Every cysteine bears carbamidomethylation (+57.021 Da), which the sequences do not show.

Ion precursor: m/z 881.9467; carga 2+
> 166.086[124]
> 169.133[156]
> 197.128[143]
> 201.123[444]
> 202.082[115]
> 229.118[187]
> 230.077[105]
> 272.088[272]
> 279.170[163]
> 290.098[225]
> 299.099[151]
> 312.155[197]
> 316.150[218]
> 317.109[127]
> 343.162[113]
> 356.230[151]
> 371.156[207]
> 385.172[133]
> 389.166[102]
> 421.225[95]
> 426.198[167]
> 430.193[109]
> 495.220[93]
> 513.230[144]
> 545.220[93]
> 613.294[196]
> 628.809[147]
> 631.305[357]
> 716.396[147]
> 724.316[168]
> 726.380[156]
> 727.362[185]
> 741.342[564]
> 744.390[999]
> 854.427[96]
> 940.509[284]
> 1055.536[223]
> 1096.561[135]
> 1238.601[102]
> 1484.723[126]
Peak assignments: 166.086: y1, 279.170: y2, 290.098: b3, 389.166: b4, 631.305: b6, 744.390: b7, 421.225: b8^2+, 940.509: b9, 1055.536: b10, 628.809: b12^2+, 1484.723: b14, 272.088: b3-H2O, 371.156: b4-H2O, 613.294: b6-H2O, 726.380: b7-H2O, 727.362: b7-NH3, 1238.601: b12-H2O, 716.396: a7, 169.133: int. PV-CO, 197.128: int. PV, 201.123: int. SL, 202.082: int. NS, 229.118: int. LD, 230.077: int. DN, 299.099: int. DNS-H2O, 312.155: int. PVD, 316.150: int. SLD, 317.109: int. DNS, 356.230: int. KNL, 426.198: int. PVDN, 430.193: int. DNSL, 513.230: int. PVDNS
Proposed sequence: SDSVKNLPVDNSLDLF
Estimated probability: 99%
PTMs: none | Precursor mass error: +0.2 ppm | Matched intensity: 82% | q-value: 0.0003 | Source protein: EGF-like domain-containing protein (kola-2, Q21850) | Position in protein: 308-323 | Taxon: Caenorhabditis elegans | Order not shown by the fragments: S1-S3, K5-N6, N11-S12, L13-D14

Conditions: This one is from Caenorhabditis elegans. The sample was digested using chymotrypsin.